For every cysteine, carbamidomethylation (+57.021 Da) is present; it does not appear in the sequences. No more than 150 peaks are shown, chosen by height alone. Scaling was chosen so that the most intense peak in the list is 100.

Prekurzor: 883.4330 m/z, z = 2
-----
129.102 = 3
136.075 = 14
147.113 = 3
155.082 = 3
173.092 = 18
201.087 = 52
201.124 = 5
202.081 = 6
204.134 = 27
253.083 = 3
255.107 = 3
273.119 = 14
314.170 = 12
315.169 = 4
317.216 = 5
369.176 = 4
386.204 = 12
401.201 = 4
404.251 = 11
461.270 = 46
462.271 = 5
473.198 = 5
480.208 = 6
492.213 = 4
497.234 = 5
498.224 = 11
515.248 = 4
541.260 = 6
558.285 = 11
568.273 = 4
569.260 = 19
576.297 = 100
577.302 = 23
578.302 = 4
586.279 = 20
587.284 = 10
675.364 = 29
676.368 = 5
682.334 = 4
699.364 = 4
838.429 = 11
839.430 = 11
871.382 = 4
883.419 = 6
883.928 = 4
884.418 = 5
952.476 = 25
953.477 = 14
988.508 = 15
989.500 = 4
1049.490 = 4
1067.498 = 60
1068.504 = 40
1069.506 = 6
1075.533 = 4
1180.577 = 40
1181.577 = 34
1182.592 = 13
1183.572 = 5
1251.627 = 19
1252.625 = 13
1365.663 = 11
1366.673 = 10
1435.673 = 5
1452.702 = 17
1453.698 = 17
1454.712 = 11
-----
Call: AEISNAIDNYVN[Deamidated]GSLGK
Probability: 99%
Modified residues: deamidation on N12; Mass error: -0.9 ppm; Share of listed intensity explained: 90%; Source protein: Bifunctional purine biosynthesis protein ATIC (NEZAVI_LOCUS11841, A0A9P0MQ80); Organism: Nezara viridula; Precursor neutral mass: 1764.851 Da; Residues the ladder does not order: A1-E2
Ion assignments:
147.113,y1
204.134,y2
317.216,y3
404.251,y4
461.270,y5
576.297,y6
675.364,y7
838.429,y8
952.476,y9
1067.498,y10
1180.577,y11
1251.627,y12
1365.663,y13
1452.702,y14
201.087,b2
314.170,b3
401.201,b4
515.248,b5
586.279,b6
699.364,b7
129.102,y1-H2O
558.285,y6-H2O
1049.490,y10-H2O
1435.673,y14-NH3
497.234,b5-H2O
498.224,b5-NH3
568.273,b6-H2O
569.260,b6-NH3
682.334,b7-NH3
173.092,a2
201.124,int IS
202.081,int SN
255.107,int SNA-H2O
273.119,int SNA
386.204,int ISNA
136.075,imm. Y
462.271,y5 isotope
577.302,y6 isotope
578.302,y6 2nd isotope
587.284,b6 isotope
676.368,y7 isotope
839.430,y8 isotope
953.477,y9 isotope
1068.504,y10 isotope
1069.506,y10 2nd isotope
1181.577,y11 isotope
1252.625,y12 isotope
1366.673,y13 isotope
1453.698,y14 isotope
1454.712,y14 2nd isotope

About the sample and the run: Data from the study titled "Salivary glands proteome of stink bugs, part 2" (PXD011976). The biological source of the sample is Nezara viridula. Salivary glands from four mature females dissected, crushed and sonicated in extraction buffer; reduced, alkylated, cleaned up with a 2D Clean-Up Kit, digested in solution with trypsin; LC-MS/MS on Q Exactive Plus, positive ion mode. The sample: material: salivary glands; sex and stage: mature female; extract: soluble protein extract, trypsin digest. The peptides result from digestion with trypsin. Mass spectrometer used: Q Exactive Plus.